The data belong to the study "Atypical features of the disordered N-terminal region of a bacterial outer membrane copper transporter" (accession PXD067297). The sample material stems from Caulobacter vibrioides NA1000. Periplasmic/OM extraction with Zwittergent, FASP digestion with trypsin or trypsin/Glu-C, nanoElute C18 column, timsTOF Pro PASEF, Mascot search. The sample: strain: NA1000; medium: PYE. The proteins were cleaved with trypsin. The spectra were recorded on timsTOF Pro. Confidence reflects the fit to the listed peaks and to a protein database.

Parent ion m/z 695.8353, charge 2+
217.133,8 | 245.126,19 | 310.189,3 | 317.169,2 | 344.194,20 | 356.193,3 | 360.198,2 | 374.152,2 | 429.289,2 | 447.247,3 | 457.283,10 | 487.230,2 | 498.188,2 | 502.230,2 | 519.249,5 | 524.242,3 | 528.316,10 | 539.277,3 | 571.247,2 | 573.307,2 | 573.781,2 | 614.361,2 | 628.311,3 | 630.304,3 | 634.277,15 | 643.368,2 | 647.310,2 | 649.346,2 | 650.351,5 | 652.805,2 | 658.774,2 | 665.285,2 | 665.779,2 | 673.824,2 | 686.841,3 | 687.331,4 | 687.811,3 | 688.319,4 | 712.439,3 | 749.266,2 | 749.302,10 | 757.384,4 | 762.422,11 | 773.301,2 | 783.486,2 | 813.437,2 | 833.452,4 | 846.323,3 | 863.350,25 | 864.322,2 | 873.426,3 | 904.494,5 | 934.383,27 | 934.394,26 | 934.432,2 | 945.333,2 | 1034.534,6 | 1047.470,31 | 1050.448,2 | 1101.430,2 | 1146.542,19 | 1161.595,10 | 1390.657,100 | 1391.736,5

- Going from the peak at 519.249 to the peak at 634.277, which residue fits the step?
  A residue mass of 115.027, that of aspartate (D), matches the observed gap of 115.028.

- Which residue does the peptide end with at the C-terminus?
  Arginine, R.

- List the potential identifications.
  PFVLANDDTQDR, confident

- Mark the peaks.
  a2 217.133 | b2 245.126 | b3 344.194 | b4 457.283 | y4-NH3 502.230 | y4 519.249 | y9^2 524.242 | b5 528.316 | y10^2 573.781 | y5 634.277 | y11^2 647.310 | parent-H2O^2 686.841 | parent-NH3^2 687.331 | y6 749.302 | b7 757.384 | y7-NH3 846.323 | y7 863.350 | y8 934.383 | y9 1047.470 | y10 1146.542 | parent 1390.657

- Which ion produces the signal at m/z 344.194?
  m/z: 344.194 | Ion: b3 | Description: the first 3 residues (PFV), charge 1+

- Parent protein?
  SapC surface layer protein (CCNA_00215, A0A0H3C4Q7), residues 108 to 119.